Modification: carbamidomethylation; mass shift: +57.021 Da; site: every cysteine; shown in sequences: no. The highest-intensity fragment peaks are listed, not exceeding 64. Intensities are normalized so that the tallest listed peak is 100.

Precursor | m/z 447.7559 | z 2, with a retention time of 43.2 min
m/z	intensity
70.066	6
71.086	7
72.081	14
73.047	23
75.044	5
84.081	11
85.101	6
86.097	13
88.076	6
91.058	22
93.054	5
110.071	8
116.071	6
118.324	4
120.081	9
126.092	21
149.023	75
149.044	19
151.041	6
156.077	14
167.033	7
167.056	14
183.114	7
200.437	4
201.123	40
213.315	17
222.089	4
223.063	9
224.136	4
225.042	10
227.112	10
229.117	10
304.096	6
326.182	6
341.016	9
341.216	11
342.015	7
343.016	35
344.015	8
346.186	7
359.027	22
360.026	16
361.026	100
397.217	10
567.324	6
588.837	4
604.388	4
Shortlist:
* DLVK[Acetyl]AVAH: 0.90
Elemental formula: C40H67N11O12; Theoretical neutral mass: 893.4971 Da; Precursor mass error: +0.2 ppm; Species: Mus musculus; Precursor neutral mass: 893.497 Da; Specificity: one end was not made by the enzyme; Residues whose order the peaks leave open: D1-L2
Fragment ions:
70.066	6	?
71.086	7	?
72.081	14	immonium V
73.047	23	?
75.044	5	?
84.081	11	?
85.101	6	?
86.097	13	immonium L/I
88.076	6	?
91.058	22	?
93.054	5	?
110.071	8	immonium H
116.071	6	?
118.324	4	?
120.081	9	?
126.092	21	immonium K(ac)-NH3
149.023	75	?
149.044	19	?
151.041	6	?
156.077	14	y1
167.033	7	?
167.056	14	?
183.114	7	?
200.437	4	?
201.123	40	a2
213.315	17	?
222.089	4	?
223.063	9	?
224.136	4	?
225.042	10	?
227.112	10	y2
229.117	10	b2
304.096	6	?
326.182	6	y3
341.016	9	?
341.216	11	?
342.015	7	?
343.016	35	?
344.015	8	?
346.186	7	?
359.027	22	?
360.026	16	?
361.026	100	?
397.217	10	y4
567.324	6	y5
588.837	4	?
604.388	4	?

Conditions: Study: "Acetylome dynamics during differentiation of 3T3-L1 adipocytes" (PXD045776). Organism: Mus musculus. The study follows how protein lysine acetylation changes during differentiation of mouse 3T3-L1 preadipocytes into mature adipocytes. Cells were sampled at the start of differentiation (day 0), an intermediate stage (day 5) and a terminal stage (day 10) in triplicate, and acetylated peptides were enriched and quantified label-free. Sample details: strain: 3T3-L1; material: differentiating adipocyte cells; extract: acetyl-lysine peptide immunoaffinity enrichment. The protease used was trypsin. Spectrometer: Q Exactive HF.